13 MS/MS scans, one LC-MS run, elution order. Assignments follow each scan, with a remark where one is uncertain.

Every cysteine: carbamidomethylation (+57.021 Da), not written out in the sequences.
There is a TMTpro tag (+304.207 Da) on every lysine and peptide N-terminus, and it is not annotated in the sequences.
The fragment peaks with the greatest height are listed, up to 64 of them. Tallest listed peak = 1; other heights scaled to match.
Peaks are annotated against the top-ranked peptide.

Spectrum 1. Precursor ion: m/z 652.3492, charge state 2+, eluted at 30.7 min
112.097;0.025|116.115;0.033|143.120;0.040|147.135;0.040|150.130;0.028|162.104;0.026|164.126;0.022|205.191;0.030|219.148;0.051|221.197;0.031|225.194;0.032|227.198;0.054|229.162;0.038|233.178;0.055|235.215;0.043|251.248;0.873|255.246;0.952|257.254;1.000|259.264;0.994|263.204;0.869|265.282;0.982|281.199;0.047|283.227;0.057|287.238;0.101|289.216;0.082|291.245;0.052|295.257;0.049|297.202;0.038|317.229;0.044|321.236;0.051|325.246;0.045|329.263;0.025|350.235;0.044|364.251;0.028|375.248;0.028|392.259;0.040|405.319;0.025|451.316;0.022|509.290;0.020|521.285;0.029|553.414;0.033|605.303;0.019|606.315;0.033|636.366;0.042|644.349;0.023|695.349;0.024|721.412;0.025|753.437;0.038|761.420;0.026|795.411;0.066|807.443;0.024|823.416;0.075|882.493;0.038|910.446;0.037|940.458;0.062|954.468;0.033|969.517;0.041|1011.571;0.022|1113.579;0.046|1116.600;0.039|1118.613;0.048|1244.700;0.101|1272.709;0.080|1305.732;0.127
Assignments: no ion series assigned
Putative IDs: not identified

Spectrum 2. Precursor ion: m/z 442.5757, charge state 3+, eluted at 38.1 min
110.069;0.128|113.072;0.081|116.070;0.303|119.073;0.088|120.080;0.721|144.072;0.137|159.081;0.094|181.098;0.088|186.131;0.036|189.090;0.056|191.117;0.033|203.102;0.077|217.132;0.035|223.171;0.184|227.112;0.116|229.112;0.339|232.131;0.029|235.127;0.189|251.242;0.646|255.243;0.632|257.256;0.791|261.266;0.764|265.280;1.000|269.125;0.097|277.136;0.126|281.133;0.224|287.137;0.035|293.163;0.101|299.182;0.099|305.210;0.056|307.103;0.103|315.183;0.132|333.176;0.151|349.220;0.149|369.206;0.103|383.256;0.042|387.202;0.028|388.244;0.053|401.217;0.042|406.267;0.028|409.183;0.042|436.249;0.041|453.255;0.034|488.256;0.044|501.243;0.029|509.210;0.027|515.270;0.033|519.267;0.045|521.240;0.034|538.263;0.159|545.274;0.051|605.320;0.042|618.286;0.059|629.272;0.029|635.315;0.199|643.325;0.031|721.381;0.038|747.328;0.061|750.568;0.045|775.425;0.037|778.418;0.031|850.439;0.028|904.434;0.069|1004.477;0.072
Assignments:
y4	538.263
y5 +P	635.315
b1 +T	406.267
y2-NH3	287.137
y2-NH3 2+	144.072
y4-NH3	521.240
y5-NH3	618.286
y6-H2O 2+	387.202
imm(F)	120.080
Putative IDs:
1) TERPFSER 50%

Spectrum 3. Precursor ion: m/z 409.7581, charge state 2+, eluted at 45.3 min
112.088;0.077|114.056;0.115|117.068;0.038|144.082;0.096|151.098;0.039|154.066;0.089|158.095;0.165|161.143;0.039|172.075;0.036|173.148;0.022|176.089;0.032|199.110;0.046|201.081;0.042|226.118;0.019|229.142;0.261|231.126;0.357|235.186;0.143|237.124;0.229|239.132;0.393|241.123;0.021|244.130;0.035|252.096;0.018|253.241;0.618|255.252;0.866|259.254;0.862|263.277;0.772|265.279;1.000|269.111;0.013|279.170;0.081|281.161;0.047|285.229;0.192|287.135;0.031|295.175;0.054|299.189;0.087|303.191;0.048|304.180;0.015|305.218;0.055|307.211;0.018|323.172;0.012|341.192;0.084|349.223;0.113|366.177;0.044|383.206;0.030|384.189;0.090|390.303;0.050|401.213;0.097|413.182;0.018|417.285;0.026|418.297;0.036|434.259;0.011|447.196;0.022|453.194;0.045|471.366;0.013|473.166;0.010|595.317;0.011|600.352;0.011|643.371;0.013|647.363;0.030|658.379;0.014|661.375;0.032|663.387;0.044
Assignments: no ion series assigned
Putative IDs: no reliable match

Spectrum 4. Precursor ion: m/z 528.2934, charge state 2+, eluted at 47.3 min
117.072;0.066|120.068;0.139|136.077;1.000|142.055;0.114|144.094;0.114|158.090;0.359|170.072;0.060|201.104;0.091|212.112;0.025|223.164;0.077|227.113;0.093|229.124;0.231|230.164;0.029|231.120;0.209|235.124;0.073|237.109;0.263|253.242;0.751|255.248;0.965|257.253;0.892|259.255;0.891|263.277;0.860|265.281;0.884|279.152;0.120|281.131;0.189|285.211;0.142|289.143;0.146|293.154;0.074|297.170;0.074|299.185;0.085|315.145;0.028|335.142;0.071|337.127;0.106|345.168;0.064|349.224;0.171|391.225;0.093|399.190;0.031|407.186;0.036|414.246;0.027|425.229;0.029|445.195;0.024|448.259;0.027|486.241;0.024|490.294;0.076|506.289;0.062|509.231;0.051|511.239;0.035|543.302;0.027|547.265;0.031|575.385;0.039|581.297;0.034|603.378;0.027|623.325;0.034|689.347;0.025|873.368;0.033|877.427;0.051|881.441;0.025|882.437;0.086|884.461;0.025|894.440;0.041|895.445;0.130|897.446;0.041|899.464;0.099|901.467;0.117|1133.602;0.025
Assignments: no ion series assigned
Putative IDs: no reliable match

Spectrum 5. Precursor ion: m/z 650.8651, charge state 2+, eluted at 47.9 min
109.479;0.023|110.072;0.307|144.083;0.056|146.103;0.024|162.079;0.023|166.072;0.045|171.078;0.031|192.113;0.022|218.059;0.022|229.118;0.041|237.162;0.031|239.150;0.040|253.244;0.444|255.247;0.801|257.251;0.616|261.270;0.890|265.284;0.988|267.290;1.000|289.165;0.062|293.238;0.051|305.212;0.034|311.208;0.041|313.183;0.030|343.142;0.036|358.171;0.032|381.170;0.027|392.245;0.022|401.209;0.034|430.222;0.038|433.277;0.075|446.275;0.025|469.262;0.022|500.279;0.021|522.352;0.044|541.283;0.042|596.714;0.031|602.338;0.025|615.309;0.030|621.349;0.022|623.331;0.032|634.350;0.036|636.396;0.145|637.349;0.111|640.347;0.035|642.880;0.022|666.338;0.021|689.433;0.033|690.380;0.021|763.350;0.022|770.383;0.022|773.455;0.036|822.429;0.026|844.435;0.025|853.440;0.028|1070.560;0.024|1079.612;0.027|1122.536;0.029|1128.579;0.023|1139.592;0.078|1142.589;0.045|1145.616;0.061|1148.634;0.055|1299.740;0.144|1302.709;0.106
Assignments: no ion series assigned
Putative IDs: unknown

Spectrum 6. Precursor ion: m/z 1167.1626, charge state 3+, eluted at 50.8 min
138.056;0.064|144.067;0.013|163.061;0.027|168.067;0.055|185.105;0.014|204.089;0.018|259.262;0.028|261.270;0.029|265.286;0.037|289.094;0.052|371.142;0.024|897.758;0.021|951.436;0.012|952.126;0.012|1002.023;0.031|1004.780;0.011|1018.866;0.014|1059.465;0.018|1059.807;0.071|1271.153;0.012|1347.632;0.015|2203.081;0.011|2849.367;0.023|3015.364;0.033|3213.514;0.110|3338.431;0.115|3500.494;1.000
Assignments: no ion series assigned
Putative IDs: no confident match

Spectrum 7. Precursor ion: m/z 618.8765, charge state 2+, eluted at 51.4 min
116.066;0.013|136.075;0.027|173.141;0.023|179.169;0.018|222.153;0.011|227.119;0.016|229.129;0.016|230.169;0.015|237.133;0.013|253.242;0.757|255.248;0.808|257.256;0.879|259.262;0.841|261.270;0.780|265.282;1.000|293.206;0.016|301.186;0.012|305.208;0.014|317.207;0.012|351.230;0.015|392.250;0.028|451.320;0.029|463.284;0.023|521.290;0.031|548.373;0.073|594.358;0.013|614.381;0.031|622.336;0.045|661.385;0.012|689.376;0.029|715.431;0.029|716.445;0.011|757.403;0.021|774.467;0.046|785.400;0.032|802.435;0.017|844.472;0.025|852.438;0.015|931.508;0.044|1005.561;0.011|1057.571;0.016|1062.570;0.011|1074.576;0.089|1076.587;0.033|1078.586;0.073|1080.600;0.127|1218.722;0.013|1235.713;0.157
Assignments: no ion series assigned
Putative IDs: no confident match

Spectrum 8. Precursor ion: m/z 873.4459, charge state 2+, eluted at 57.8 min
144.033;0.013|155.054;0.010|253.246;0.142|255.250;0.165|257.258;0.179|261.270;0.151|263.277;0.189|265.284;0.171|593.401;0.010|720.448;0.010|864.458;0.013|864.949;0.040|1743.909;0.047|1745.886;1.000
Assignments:
y3 +AAK	593.401
prec	1745.886
Putative IDs:
1) CQEMGDQAAK 60%

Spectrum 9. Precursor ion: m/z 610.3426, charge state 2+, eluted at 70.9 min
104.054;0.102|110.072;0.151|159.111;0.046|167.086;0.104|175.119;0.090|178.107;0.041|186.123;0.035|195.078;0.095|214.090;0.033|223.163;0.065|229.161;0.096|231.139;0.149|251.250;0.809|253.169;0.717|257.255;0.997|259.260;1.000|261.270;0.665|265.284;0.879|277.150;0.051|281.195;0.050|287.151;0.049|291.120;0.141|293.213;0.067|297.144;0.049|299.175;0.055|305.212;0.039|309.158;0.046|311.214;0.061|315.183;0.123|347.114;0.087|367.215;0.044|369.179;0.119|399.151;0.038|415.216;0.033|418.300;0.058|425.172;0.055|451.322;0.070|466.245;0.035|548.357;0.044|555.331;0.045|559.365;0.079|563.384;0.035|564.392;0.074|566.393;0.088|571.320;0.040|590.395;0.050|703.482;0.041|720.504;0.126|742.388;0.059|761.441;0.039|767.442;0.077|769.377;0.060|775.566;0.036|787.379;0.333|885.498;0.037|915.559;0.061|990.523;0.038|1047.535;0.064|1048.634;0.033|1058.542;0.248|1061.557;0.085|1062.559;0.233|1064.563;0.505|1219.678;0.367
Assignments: no ion series assigned
Putative IDs: no reliable match

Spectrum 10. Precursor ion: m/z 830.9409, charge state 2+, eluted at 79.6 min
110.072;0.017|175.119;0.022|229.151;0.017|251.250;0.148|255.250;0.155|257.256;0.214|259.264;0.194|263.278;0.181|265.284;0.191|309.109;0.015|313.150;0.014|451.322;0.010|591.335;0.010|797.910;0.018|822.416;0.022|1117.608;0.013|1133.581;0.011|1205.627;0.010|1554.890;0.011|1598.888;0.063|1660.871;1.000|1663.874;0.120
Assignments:
y1 +R	175.119
b9	1133.581
prec-NH3 2+	822.416
prec	1660.871
Putative IDs:
1) ELGCGGALAAPGGAR 60%

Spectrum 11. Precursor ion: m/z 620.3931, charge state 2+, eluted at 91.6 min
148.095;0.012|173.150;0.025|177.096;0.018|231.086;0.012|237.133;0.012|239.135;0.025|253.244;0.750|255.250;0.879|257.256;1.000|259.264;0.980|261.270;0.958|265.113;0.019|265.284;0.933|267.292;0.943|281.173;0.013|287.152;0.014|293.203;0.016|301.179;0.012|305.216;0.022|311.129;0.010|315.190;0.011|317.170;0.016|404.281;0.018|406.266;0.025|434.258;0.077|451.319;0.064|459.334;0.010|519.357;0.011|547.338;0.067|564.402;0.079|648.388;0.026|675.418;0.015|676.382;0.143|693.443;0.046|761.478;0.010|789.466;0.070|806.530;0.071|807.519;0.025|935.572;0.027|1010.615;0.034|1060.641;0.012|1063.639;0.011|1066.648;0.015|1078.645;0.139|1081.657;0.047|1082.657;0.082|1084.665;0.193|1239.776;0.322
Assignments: no ion series assigned
Putative IDs: unknown

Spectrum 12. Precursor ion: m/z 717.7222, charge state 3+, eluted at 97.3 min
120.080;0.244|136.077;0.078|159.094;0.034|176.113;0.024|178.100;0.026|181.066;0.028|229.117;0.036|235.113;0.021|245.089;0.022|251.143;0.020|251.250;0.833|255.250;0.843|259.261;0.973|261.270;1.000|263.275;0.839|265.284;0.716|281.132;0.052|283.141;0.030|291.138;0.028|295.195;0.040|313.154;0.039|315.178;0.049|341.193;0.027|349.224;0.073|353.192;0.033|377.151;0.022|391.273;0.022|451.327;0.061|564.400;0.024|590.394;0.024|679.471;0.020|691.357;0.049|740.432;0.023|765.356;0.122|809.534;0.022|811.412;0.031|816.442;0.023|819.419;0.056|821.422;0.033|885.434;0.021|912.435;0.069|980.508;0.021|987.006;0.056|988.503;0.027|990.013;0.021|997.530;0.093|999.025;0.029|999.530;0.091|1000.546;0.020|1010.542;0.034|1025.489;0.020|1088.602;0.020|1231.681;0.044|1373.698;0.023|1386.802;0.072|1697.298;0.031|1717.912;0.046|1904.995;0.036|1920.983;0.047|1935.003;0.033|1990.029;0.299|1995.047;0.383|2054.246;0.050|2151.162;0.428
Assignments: no ion series assigned
Putative IDs: unidentified

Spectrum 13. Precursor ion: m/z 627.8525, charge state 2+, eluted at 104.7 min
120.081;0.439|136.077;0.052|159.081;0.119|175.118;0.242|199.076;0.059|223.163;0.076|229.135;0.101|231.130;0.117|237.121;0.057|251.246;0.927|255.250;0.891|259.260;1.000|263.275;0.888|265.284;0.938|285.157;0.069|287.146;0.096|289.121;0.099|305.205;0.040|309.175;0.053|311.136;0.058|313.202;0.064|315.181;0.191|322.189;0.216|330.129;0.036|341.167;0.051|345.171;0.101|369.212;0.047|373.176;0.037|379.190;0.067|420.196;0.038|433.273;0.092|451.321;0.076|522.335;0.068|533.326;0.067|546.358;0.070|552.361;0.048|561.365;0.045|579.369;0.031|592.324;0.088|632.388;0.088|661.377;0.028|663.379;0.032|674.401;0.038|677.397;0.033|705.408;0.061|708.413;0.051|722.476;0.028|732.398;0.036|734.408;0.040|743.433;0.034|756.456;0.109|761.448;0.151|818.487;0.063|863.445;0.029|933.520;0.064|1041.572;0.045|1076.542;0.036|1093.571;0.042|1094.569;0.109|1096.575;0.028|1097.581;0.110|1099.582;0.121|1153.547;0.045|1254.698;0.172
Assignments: no ion series assigned
Putative IDs: no confident match

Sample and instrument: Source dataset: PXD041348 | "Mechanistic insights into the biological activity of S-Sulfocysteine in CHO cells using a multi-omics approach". Sample organism: Cricetulus griseus. Conditions of this sample: run type: fraction series; strain: CHO-K1 GS; material: cells; extract: tryptic peptides, high pH reversed-phase fraction; fraction: fraction 2. The protease here was trypsin. What were the spectra measured on? timsTOF Pro.